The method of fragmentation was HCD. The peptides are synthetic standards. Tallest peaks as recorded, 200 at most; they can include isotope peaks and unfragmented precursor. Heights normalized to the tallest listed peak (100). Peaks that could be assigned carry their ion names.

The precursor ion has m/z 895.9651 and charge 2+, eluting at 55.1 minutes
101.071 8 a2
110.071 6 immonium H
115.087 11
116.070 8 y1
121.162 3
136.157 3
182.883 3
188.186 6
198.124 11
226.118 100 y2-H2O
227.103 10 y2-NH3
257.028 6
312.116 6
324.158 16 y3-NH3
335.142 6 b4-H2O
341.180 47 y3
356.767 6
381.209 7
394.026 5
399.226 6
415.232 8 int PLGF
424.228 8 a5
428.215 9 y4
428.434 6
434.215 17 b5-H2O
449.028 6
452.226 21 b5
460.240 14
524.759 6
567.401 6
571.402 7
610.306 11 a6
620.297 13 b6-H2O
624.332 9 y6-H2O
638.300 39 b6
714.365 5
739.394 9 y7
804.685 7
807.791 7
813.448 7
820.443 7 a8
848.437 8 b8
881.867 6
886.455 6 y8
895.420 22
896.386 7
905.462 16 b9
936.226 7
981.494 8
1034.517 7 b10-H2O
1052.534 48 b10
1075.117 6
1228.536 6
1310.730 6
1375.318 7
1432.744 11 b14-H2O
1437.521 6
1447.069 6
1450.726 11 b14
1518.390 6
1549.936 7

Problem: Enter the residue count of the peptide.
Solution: 17 residues long.

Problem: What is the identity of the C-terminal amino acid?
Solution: It is proline (P).

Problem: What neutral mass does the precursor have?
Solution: 1789.916 Da, the result of (m/z minus 1.00728) times 2.

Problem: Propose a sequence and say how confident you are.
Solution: AGHSVWPLGFPTLSPQP
ID confidence: near certain
Not ruled out: n/a

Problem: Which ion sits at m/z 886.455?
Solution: The ion y8 accounts for m/z 886.455: the last 8 residues (FPTLSPQP), charge 1+.

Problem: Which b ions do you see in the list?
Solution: b5, b6, b8, b9, b10 and b14.

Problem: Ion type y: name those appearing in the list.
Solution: y1, y3, y4, y7 and y8.